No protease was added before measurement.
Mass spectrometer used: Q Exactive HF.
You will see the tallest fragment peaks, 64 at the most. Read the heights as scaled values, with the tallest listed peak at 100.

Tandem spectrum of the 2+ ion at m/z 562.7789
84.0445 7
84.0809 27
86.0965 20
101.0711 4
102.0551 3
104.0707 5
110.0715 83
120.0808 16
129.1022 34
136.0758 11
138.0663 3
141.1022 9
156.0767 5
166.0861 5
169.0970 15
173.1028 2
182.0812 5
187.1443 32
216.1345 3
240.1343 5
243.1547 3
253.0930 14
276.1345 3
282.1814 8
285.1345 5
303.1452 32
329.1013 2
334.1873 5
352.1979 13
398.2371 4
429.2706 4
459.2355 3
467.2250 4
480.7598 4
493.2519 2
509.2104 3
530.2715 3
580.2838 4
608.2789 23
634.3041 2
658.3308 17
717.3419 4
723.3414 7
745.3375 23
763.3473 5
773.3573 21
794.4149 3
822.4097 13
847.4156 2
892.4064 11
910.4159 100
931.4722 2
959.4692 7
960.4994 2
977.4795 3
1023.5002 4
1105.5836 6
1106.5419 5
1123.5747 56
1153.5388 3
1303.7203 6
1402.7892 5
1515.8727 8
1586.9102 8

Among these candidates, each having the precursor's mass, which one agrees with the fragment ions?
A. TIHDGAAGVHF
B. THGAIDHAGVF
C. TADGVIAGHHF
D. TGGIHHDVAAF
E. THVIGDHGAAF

A, i.e. TIHDGAAGVHF. The b and y ion matches total 13 for A, 4 for B, 5 for C, 3 for D and 3 for E.

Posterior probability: 0.99
Matched peaks: y1 (166.0861), y2 (303.1452), y4 (459.2355), y5 (530.2715), y7 (658.3308), y8 (773.3573), y9 (910.4159), y10 (1023.5002), b3 (352.1979), b4 (467.2250), b8 (723.3414), b9 (822.4097), b10 (959.4692), y2-18 (285.1345), y9-18 (892.4064), b3-18 (334.1873), a2 (187.1443), a9 (794.4149), a10 (931.4722), internal HD (253.0930), L/I immonium (86.0965), H immonium (110.0715), F immonium (120.0808)